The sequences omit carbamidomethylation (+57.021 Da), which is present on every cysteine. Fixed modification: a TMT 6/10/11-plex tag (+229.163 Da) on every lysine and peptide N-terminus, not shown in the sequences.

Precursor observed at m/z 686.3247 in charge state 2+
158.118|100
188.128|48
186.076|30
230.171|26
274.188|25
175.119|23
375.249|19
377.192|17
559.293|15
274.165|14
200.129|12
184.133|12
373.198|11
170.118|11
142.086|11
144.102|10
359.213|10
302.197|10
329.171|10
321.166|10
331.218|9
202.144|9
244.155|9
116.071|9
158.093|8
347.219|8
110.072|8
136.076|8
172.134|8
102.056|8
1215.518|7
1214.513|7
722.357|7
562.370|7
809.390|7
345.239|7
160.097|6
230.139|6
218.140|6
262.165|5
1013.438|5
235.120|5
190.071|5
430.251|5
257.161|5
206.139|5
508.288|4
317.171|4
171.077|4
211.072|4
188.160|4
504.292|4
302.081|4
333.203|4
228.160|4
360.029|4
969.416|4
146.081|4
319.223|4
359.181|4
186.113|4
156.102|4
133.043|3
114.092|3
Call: EAEYSCEVR
Chance of being right: 99%
Next best: nothing close
Formula: C54[13C]4H91N14[15N]O21S
Precursor mass error: +0.7 ppm
Share of listed intensity explained: 25%
Backbone bonds with an ion: 8 of 8
Protein: Titin (Ttn, A2ASS6)
Species: Mus musculus
Peptide ends: one end was not made by the enzyme
Order not shown by the fragments: none
Annotation:
158.118|100 n/a
188.128|48 n/a
186.076|30 n/a
230.171|26 intact tag
274.188|25 y2
175.119|23 y1
375.249|19 n/a
377.192|17 n/a
559.293|15 b3
274.165|14 n/a
200.129|12 n/a
184.133|12 n/a
373.198|11 n/a
170.118|11 n/a
142.086|11 n/a
144.102|10 n/a
359.213|10 b1
302.197|10 n/a
329.171|10 n/a
321.166|10 n/a
331.218|9 a1
202.144|9 n/a
244.155|9 n/a
116.071|9 n/a
158.093|8 y1-NH3
347.219|8 n/a
110.072|8 n/a
136.076|8 Y immonium
172.134|8 n/a
102.056|8 E immonium
1215.518|7 n/a
1214.513|7 n/a
722.357|7 b4
562.370|7 n/a
809.390|7 b5
345.239|7 n/a
160.097|6 n/a
230.139|6 n/a
218.140|6 n/a
262.165|5 n/a
1013.438|5 y8
235.120|5 n/a
190.071|5 n/a
430.251|5 b2
257.161|5 y2-NH3
206.139|5 n/a
508.288|4 n/a
317.171|4 n/a
171.077|4 n/a
211.072|4 n/a
188.160|4 n/a
504.292|4 n/a
302.081|4 n/a
333.203|4 n/a
228.160|4 n/a
360.029|4 n/a
969.416|4 b6
146.081|4 n/a
319.223|4 n/a
359.181|4 n/a
186.113|4 n/a
156.102|4 n/a
133.043|3 C(cam) immonium
114.092|3 n/a

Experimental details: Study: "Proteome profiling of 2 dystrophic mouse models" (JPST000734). The material is from Mus musculus. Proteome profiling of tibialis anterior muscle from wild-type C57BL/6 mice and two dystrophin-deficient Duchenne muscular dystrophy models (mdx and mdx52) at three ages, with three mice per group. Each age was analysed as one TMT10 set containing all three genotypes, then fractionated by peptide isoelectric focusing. The sample: strain: C57BL/6 background; material: tibialis anterior muscle; health: mixed: healthy and Duchenne muscular dystrophy models; multiplexed genotypes: wild type, mdx, mdx52 (3 mice each); fraction: IEF fraction 29. Proteolysis was carried out with trypsin. Note that the data were acquired on Q Exactive with HCD fragmentation.